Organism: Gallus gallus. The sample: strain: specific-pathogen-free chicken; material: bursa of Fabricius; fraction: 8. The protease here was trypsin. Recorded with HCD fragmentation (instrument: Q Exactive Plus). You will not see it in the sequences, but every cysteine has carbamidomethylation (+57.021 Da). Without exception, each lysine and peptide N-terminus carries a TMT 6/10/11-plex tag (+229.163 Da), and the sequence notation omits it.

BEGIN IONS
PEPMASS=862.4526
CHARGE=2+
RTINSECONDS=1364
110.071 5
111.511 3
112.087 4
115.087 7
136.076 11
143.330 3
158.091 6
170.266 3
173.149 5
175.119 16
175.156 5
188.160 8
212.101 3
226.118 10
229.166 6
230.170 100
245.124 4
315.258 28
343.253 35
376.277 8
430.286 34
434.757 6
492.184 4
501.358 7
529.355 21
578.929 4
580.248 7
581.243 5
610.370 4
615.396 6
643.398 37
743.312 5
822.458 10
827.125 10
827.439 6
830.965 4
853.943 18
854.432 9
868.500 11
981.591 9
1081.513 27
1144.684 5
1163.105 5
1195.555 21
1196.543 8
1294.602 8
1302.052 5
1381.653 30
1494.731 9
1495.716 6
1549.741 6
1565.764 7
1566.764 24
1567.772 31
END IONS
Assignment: ISVNPQLYACSSR
Certainty: 0.99
Modified residues: only the fixed ones
Theoretical neutral mass: 1722.8926 Da
Error: -1.1 ppm
Matched intensity: 66%
Backbone bonds with an ion: 8 of 12
Protein: Kinetochore associated 1 (KNTC1, A0A8V1A857)
Organism: Gallus gallus
Residues the ladder does not order: P5-Q6, A9-S12
Ions assigned: 230.170 (intact tag), 643.398 (b4), 343.253 (b1), 430.286 (b2), 1381.653 (y12), 315.258 (a1), 1081.513 (y9), 1195.555 (y10), 529.355 (b3), 853.943 (precursor-NH3++), 175.119 (y1), 868.500 (b6), 136.076 (Imm-Y), 226.118 (int. PQ), 981.591 (b7), 501.358 (a3), 580.248 (y5), 158.091 (y1-NH3), 743.312 (y6), 492.184 (y4-NH3), 245.124 (y2-NH3), 112.087 (Imm-R-NH3), 212.101 (int. NP)